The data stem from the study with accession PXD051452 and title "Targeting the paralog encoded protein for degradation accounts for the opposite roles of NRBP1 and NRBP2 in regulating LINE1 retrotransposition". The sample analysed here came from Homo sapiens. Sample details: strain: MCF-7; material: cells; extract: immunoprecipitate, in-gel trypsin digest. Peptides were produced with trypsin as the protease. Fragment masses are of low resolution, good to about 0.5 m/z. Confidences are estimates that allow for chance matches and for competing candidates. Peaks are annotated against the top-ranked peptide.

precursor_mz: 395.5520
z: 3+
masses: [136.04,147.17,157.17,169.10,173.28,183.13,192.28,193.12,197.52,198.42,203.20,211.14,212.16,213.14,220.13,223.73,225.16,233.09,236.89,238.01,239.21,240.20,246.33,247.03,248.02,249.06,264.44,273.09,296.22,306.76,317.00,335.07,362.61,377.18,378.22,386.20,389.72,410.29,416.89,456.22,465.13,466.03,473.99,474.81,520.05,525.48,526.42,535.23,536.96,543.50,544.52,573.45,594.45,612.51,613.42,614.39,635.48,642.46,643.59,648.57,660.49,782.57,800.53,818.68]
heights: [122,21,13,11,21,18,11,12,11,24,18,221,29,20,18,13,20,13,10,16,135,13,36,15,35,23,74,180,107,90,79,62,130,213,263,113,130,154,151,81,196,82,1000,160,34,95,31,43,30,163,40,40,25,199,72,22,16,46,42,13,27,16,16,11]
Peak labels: y1 at 147.17 | y4 at 525.48 | y5 at 612.51 | y5^2+ at 306.76 | y7^2+ at 416.89 | y8^2+ at 473.99 | b2 at 239.21 | b4 at 410.29 | b5 at 573.45 | b6 at 660.49 | b9^2+ at 520.05 | y5-H2O at 594.45 | b6-H2O at 642.46 | b7-H2O^2+ at 378.22 | a2 at 211.14 | prec-H2O^3+ at 389.72 | Imm-Y at 136.04 | y4 isotope at 526.42 | y5 isotope at 613.42
Candidate: [+26.0157]-VLNGYSLQHK
Probability: 0.85
Runners-up: -
Mods: an acetaldehyde adduct on the N-terminus | Calculated monoisotopic mass: 1183.6350 Da | Explained intensity: 56% | Cleavages seen: 6 of 9 | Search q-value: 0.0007 | From protein: Chromodomain-helicase-DNA-binding protein 4 (CHD4, Q14839) | Location: 888-897 | Stretches of unproven order: V1-L2, L7-H9